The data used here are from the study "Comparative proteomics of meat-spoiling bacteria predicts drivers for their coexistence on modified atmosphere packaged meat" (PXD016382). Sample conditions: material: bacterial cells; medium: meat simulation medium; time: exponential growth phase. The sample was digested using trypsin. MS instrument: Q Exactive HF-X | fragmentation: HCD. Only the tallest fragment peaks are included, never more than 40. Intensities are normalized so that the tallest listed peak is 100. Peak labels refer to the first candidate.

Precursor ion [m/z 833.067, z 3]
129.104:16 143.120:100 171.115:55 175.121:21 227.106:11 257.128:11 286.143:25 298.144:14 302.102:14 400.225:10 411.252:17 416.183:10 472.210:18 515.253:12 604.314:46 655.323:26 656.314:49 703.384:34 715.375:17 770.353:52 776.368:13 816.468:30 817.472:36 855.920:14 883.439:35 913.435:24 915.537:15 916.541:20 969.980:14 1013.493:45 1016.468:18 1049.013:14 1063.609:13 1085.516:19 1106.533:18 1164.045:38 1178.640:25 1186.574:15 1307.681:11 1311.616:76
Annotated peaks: 175.121 -> y1+ | 411.252 -> y3+ | 655.323 -> y5+ | 770.353 -> y6+ | 883.439 -> y7+ | 1085.516 -> y9+ | 1311.616 -> y11+ | 656.314 -> y11++ | 855.920 -> y15++ | 913.435 -> y16++ | 969.980 -> y17++ | 1013.493 -> y18++ | 1049.013 -> y19++ | 1106.533 -> y20++ | 1164.045 -> y21++ | 776.368 -> y21+++ | 171.115 -> b2+ | 286.143 -> b3+ | 472.210 -> b5+ | 1186.574 -> b12+ | 143.120 -> a2+ | 227.106 -> int PE | 298.144 -> int PEA | 302.102 -> int DN(+0.98)A | 400.225 -> int GDKV | 416.183 -> int DGDK
Assignment: AVDN(+0.98)ASIDGDKVPEAMIDEDVHR
Probability correct: 0.99
Share of listed intensity explained: 71%
Bonds covered: 14 of 22
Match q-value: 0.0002
Neutral mass: 2496.179 Da